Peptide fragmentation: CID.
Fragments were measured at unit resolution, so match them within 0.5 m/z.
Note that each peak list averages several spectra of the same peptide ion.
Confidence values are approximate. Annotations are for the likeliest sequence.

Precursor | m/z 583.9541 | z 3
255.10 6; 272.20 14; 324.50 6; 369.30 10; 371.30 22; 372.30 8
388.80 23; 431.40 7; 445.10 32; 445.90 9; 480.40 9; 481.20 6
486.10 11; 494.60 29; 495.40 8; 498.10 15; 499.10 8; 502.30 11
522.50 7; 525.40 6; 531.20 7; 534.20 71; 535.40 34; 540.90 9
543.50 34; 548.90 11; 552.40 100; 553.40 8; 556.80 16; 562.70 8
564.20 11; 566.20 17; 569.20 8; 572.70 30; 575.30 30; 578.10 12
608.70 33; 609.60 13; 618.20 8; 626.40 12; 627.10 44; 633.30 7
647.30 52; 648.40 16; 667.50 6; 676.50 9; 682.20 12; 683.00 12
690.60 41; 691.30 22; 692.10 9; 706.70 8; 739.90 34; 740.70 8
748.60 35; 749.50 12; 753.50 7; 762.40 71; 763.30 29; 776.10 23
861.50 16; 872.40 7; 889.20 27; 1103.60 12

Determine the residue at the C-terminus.
R, arginine.

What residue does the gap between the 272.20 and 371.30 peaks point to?
The observed gap, 99.10, agrees with the residue mass of valine (V), 99.07.

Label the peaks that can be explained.
y2-NH3+ 255.10; y2+ 272.20; y3+ 371.30; b7++ 388.80; y7++ 431.40; b8++ 445.10; b9++ 494.60; y4+ 534.20; precursor-H2O+++ 578.10; b11++ 608.70; y5+ 647.30; y5+ isotope 648.40; b12++ 690.60; b13++ 739.90; y6+ 762.40; y6+ isotope 763.30; b7+ 776.10; y7+ 861.50; b8-NH3+ 872.40; b8+ 889.20; b10+ 1103.60

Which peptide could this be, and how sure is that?
M[+15.9949]ENEAGQLVDLYVPR
Confidence: very strong, 99%

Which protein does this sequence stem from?
Small ribosomal subunit protein eS21 (rps21, P05764), residues 1 to 15.

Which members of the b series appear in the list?
b7, b8, b9, b10, b11, b12 and b13.